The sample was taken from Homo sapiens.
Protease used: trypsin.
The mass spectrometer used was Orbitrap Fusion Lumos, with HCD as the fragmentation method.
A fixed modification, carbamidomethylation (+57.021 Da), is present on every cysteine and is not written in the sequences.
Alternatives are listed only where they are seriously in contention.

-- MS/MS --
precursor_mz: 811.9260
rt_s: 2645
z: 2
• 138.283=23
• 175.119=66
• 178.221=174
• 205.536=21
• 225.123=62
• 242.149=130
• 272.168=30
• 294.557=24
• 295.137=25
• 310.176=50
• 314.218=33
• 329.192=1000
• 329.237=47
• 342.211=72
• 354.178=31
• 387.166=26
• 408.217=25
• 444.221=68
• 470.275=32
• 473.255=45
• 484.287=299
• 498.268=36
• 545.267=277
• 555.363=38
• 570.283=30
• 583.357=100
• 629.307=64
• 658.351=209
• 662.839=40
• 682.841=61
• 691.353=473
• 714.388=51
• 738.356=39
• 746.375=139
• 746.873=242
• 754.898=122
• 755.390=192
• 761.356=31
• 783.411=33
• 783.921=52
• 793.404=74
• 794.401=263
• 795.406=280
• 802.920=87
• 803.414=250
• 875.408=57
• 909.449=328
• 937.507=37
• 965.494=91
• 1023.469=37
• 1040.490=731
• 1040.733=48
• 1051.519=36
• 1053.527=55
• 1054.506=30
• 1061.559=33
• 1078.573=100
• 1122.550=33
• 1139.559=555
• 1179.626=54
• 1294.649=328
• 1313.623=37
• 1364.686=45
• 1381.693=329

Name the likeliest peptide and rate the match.
LQK[GG]VMNHITDGPR (confidence 99%)

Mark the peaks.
[(175.12, "y1"), (272.17, "y2"), (329.19, "y3"), (444.22, "y4"), (545.27, "y5"), (658.35, "y6"), (795.41, "y7"), (909.45, "y8"), (1040.49, "y9"), (1139.56, "y10"), (570.28, "y10(2+)"), (1381.69, "y11"), (691.35, "y11(2+)"), (755.39, "y12(2+)"), (242.15, "b2"), (484.29, "b3"), (583.36, "b4"), (714.39, "b5"), (965.49, "b7"), (1078.57, "b8"), (1179.63, "b9"), (1294.65, "b10"), (1023.47, "y9-NH3"), (1364.69, "y11-NH3"), (682.84, "y11-NH3(2+)"), (746.38, "y12-H2O(2+)"), (746.87, "y12-NH3(2+)"), (225.12, "b2-NH3"), (1061.56, "b8-NH3"), (555.36, "a4"), (937.51, "a7"), (802.92, "parent-H2O(2+)"), (803.41, "parent-NH3(2+)"), (314.22, "internal K[GG]V-CO"), (342.21, "internal K[GG]V"), (473.26, "internal K[GG]VM")]

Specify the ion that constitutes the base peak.
The m/z 329.192 peak is y3, meaning the last 3 residues (GPR), charge 1+.

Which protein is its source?
E3 ubiquitin-protein ligase RNF213 (RNF213, Q63HN8), residues 507 to 519.

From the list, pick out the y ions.
y1, y2, y3, y4, y5, y6, y7, y8, y9, y10, y11 and y12.